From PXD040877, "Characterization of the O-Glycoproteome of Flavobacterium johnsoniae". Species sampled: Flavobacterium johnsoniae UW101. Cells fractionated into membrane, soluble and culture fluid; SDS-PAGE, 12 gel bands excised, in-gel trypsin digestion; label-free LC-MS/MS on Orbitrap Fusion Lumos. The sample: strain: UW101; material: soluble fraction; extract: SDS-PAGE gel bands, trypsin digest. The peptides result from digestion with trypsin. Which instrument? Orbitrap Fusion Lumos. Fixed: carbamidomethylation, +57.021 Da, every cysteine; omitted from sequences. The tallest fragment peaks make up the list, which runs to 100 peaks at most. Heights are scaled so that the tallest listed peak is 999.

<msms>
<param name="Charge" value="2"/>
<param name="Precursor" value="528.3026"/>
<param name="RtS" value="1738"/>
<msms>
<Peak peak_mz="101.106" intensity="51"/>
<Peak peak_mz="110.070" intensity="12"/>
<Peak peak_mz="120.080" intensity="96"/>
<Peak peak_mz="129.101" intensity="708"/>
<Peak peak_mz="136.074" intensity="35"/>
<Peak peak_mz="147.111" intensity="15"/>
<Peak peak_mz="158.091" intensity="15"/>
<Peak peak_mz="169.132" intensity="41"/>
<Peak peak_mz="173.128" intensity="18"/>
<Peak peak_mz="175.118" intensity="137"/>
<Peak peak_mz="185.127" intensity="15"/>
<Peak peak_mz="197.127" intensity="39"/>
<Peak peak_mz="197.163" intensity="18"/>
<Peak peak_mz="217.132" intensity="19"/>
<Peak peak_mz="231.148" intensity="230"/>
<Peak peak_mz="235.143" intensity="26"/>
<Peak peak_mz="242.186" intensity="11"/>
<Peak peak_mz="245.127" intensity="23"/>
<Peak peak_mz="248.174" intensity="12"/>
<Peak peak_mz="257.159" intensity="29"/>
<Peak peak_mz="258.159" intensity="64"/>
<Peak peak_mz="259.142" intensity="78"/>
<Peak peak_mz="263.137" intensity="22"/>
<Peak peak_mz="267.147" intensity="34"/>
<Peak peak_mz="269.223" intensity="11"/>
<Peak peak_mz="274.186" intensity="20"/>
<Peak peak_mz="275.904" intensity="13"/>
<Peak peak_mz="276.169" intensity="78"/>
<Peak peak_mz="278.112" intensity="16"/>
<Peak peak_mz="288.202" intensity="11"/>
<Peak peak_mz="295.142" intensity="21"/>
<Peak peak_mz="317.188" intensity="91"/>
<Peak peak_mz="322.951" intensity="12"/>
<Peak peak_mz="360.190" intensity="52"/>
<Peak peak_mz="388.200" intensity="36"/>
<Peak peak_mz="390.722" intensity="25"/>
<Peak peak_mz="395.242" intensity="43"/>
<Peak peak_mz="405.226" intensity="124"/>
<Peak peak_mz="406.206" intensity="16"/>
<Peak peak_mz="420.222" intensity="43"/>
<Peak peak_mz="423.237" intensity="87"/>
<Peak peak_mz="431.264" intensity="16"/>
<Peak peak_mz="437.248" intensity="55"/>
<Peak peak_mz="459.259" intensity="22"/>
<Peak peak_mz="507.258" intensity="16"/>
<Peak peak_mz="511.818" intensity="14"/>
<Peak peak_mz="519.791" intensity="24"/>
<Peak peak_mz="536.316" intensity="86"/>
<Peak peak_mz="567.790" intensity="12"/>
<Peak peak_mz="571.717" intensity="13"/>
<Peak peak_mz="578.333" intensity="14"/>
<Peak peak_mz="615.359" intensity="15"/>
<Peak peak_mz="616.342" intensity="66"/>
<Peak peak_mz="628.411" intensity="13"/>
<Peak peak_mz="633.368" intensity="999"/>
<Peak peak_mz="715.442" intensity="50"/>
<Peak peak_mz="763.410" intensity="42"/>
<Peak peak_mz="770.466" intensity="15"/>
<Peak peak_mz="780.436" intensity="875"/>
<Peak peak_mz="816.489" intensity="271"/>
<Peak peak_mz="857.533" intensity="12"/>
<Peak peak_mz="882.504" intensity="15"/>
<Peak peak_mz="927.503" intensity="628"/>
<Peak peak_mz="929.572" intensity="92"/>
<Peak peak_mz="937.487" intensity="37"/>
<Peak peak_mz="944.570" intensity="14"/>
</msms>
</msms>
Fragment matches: 175.118: y1, 274.186: y2, 437.248: y3, 536.316: y4, 633.368: y5, 317.188: y5++, 780.436: y6, 390.722: y6++, 927.503: y7, 276.169: b2, 423.237: b3, 158.091: y1-NH3, 257.159: y2-NH3, 420.222: y3-NH3, 616.342: y5-NH3, 763.410: y6-NH3, 258.159: b2-H2O, 259.142: b2-NH3, 405.226: b3-H2O, 406.206: b3-NH3, 101.106: a1, 248.174: a2, 395.242: a3, 519.791: precursor-NH3++, 169.132: int PV-CO, 197.127: int PV, 217.132: int FP-CO, 235.143: int VY-CO, 245.127: int FP, 263.137: int VY, 267.147: int FF-CO, 295.142: int FF, 360.190: int PVY, 459.259: int PVYV, 507.258: int FPVY, 120.080: imm. F, 136.074: imm. Y
Rank 1: KFFPVYVR
Match confidence: 0.99
Modified residues: none
Elemental formula: C54H78N12O10
Calculated mass: 1054.5964 Da
Share of listed intensity explained: 71%
Cleavages seen: 7 of 7
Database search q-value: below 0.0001
Protein match: Cytochrome c, class I (Fjoh_2538, A5FGW1)
Position in protein: 3-10
Neutral mass: 1054.591 Da
Order not shown by the fragments: none